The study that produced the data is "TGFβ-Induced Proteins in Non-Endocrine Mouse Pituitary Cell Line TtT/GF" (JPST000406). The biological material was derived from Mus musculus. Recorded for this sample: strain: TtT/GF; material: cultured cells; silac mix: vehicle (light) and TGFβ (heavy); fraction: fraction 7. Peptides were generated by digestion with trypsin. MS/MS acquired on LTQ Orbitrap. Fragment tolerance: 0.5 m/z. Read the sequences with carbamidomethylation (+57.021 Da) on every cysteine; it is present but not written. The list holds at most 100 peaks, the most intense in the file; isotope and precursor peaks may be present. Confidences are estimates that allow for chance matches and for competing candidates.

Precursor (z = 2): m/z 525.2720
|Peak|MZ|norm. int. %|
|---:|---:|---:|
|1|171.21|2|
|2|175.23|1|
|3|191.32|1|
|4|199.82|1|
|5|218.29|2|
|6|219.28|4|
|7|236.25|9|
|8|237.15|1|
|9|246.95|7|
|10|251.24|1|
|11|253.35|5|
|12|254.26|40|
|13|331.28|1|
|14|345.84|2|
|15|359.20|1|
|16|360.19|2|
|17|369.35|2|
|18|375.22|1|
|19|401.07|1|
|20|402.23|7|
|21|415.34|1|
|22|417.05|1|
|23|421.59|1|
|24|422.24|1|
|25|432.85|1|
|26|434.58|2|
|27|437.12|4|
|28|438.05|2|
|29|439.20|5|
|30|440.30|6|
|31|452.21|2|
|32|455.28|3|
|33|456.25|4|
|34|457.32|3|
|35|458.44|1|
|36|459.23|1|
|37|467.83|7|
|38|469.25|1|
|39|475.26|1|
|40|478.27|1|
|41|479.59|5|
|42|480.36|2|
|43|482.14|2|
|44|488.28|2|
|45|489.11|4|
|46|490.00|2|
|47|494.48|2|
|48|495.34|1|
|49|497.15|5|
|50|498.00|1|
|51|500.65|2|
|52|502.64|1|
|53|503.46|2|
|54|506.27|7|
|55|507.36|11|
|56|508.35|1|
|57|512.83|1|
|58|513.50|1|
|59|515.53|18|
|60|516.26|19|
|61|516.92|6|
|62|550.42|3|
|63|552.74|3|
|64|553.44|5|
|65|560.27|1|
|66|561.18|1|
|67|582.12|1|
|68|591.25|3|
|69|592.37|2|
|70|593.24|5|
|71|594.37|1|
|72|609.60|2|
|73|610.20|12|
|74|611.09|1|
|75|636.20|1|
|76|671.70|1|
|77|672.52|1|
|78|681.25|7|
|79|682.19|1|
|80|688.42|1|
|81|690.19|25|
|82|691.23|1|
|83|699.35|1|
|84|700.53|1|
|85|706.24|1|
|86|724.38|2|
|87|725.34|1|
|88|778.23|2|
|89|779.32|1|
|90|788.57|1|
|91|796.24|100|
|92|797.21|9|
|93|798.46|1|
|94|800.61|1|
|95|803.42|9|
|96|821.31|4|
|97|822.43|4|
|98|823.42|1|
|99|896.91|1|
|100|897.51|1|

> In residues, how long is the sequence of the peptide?
9 residues in total.

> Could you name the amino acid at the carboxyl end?
K, lysine.

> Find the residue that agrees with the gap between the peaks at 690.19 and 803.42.
A gap of 113.23 fits leucine or isoleucine (L/I), residue mass 113.08.

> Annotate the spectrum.
b7 796.24 | y2 254.26 | y6 690.19 | prec-H2O(2+) 516.26 | b5 610.20 | y7 803.42 | b7 iso1 797.21 | y2-H2O 236.25 | y8(2+) 467.83 | b2 246.95 | b6 681.25 | y7(2+) 402.23 | b4 497.15 | b5 iso1 611.09 | y6 iso1 691.23 | b6 iso1 682.19 | b4 iso1 498.00

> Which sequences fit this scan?
DMIHIADTK[Label:13C(6)] (0.99)

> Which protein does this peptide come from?
Eukaryotic translation initiation factor 3 subunit L (Eif3l, Q8QZY1), residues 526 to 534.

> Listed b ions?
b2, b4, b5, b6 and b7.

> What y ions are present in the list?
y2, y6, y7 and y8.